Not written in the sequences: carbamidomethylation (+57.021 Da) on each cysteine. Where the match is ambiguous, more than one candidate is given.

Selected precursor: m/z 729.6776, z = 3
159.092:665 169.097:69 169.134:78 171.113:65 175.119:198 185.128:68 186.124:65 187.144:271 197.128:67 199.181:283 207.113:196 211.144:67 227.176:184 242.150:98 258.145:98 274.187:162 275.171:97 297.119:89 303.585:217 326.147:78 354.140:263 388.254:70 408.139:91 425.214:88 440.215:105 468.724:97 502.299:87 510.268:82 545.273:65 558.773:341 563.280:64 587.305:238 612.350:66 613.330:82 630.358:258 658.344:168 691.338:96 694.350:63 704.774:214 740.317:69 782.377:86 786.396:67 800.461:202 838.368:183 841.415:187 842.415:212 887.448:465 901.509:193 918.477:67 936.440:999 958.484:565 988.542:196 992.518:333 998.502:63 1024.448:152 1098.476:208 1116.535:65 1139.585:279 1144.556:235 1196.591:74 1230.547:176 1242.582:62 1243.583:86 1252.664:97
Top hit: QGAGGVEGAEWWATQAFHQR at M+1 - 90%
Mods: none
Matched intensity: 30%
Order not shown by the fragments: Q1-W11, F17-Q19
Explained peaks:
- 175.119: y1
- 587.305: y4
- 658.344: y5
- 786.396: y6
- 887.448: y7
- 958.484: y8
- 1144.556: y9
- 297.119: b4-NH3
- 354.140: b5-NH3
- 838.368: b10-H2O
- 1024.448: b11-H2O
- 159.092: W immonium

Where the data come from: In terms of species, the sample is from Homo sapiens. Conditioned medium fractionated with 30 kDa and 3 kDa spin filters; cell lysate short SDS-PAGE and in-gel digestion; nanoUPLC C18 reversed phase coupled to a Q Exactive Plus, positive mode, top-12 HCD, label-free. Proteolysis was carried out with trypsin. Fragmentation used: HCD.